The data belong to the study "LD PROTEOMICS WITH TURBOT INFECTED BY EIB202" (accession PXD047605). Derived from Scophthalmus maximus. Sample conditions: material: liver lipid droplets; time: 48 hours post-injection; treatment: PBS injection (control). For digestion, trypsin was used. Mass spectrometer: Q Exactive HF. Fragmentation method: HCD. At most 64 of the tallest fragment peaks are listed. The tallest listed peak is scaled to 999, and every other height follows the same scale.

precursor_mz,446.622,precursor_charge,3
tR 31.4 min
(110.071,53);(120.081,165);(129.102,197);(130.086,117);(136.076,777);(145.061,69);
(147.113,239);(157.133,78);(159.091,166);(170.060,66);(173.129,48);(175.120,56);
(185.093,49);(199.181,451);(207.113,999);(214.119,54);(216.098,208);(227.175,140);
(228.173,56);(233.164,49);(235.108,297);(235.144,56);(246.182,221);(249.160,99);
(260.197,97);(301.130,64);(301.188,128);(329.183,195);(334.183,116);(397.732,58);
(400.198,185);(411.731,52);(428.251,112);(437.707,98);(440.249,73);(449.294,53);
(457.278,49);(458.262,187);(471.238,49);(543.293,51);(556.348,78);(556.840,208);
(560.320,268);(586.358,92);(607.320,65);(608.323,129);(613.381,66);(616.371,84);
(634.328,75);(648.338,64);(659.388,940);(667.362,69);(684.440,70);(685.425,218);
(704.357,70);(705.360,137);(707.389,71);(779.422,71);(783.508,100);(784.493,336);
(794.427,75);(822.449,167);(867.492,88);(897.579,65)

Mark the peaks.
147.113 -> y1 +K, 246.182 -> y2 +V, 457.278 -> y4 +PN, 684.440 -> y6 +VK, 783.508 -> y7 +V, 556.348 -> y11++, 227.175 -> b2 +IL, 129.102 -> y1-H2O, 130.086 -> y1-NH3, 440.249 -> y4-NH3, 199.181 -> a2

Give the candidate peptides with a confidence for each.
ILSGAIVVKPNVK
Confidence: 99%

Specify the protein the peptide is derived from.
Flavin-containing monooxygenase (SMAX5B_017607, A0A2U9C3Z0), residues 580 to 592; the same sequence is also encoded elsewhere (other genes: 2).